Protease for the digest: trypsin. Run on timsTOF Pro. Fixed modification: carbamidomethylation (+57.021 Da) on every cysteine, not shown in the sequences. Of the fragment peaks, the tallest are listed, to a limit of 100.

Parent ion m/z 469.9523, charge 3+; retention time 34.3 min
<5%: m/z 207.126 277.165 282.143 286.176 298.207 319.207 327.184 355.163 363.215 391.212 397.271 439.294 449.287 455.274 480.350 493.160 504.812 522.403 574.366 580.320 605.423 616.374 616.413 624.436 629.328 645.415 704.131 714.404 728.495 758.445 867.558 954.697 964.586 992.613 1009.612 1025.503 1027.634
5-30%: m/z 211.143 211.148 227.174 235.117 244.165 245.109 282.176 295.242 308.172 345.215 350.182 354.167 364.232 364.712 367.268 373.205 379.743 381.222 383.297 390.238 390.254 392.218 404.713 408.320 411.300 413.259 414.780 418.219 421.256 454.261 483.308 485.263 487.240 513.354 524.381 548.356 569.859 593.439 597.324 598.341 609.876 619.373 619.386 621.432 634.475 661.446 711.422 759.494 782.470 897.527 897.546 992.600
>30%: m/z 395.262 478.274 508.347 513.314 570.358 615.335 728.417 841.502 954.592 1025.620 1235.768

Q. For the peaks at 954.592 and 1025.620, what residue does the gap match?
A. Spacing 71.028 -> alanine (A), residue mass 71.037.

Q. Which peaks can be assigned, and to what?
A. 244.165 [y2 +PK], 381.222 [y3 +H], 478.274 [y4 +P], 615.335 [y5 +H], 308.172 [y5^2], 728.417 [y6 +L], 364.712 [y6^2], 841.502 [y7 +I], 421.256 [y7^2], 954.592 [y8 +L], 1025.620 [y9 +A], 513.314 [y9^2], 569.859 [y10^2 +I], 1235.768 [y11 +P], 454.261 [b5], 1027.634 [b10], 363.215 [y3-18], 504.812 [y9-17^2], 609.876 [y11-17^2], 1009.612 [b10-18], 207.126 [HP-28 internal], 211.143 [PI internal], 227.174 [LI internal], 235.117 [HP internal], 364.232 [ILH internal], 395.262 [PIAL internal], 485.263 [LHPH internal], 508.347 [PIALI internal], 621.432 [PIALIL internal]

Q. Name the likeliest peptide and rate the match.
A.
- TAPIALILHPHPK, firm, 99%